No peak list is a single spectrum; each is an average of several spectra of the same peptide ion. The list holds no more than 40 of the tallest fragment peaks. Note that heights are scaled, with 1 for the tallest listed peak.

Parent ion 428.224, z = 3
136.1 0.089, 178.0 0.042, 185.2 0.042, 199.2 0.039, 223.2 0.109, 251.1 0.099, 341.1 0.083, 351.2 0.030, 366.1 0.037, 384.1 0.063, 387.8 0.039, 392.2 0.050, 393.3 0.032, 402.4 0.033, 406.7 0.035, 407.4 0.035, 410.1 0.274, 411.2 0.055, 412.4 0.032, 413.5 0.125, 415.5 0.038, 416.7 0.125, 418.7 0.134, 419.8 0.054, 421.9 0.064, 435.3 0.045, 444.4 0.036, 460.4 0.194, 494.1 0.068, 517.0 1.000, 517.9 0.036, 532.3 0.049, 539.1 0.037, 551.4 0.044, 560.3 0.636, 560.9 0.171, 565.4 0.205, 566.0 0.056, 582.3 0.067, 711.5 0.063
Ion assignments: y4 (582.3), y5 +E (711.5), y7^2+ +AH (460.4), y8^2+ +L (517.0), y9^2+ +S (560.3), b2 +YS (251.1), b6^2+ (351.2), y4-NH3 (565.4), a2 (223.2), Y immonium (136.1)
Sequence: YSLAHEFFLR
Assignment confidence: almost certain, 99%
Modified residues: none
Calculated mass: 1281.6506 Da
Share of listed intensity explained: 56%
Bonds covered: 5 of 9
Species: Schizosaccharomyces pombe

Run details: The sample is from Schizosaccharomyces pombe. Fragmentation = CID. Fragments were measured at unit resolution, so match them within 0.5 m/z.